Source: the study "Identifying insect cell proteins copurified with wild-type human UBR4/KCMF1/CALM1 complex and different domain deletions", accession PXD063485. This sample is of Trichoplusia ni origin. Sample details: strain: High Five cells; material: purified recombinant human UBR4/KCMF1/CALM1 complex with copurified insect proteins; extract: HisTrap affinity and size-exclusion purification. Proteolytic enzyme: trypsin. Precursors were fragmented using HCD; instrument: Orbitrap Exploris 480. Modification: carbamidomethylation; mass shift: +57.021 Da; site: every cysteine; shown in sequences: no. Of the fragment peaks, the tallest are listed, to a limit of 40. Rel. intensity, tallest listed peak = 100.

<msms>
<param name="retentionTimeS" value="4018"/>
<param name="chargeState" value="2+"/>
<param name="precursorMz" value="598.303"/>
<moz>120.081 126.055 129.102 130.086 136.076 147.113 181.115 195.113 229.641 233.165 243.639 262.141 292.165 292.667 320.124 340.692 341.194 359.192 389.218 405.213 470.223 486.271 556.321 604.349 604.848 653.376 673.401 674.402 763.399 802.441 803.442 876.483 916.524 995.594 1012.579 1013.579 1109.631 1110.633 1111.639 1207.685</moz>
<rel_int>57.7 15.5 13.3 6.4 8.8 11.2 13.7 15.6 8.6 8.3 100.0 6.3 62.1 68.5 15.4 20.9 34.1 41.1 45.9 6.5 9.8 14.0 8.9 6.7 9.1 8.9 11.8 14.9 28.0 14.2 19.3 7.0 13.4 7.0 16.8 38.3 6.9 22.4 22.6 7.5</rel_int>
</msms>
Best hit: GDFIYIQPDK
Certainty: 0.99
PTMs: none; Chemical formula: C56H82N12O17; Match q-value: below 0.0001
What each peak is:
  120.081 imm(F)
  129.102 y1-H2O
  130.086 y1-NH3
  136.076 imm(Y)
  147.113 y1
  262.141 y2
  320.124 b3
  359.192 y3
  405.213 internal-YIQ
  470.223 y4-NH3
  763.399 y6
  876.483 y7